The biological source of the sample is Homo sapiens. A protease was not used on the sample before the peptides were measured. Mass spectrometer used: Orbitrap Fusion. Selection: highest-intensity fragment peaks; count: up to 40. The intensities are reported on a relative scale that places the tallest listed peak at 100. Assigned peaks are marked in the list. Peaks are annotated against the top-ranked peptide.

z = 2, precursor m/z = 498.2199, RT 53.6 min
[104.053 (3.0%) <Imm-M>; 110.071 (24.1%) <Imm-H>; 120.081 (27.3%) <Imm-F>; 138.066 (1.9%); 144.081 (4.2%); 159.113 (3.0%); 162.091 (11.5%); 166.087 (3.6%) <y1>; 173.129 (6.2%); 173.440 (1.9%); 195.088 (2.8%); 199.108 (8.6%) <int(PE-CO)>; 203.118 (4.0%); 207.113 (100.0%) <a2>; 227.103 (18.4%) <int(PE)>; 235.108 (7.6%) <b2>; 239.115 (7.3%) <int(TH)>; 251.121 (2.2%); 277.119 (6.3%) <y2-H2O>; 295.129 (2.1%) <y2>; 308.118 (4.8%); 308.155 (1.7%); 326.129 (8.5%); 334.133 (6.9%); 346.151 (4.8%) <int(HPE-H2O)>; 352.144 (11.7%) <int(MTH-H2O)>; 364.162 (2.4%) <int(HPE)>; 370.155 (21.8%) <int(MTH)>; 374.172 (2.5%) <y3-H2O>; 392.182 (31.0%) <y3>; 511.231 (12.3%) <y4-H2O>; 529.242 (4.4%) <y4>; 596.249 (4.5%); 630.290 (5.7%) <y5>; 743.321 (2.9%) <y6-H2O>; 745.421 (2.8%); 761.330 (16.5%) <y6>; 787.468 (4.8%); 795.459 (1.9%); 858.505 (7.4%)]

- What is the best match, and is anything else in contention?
  SFMTHPEF
Reliability: near certain
Lower-ranked matches: none

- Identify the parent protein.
  Plasma membrane calcium-transporting ATPase 4 (ATP2B4, P23634), residues 1165 to 1172.

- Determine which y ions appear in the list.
  y1, y2, y3, y4, y5 and y6.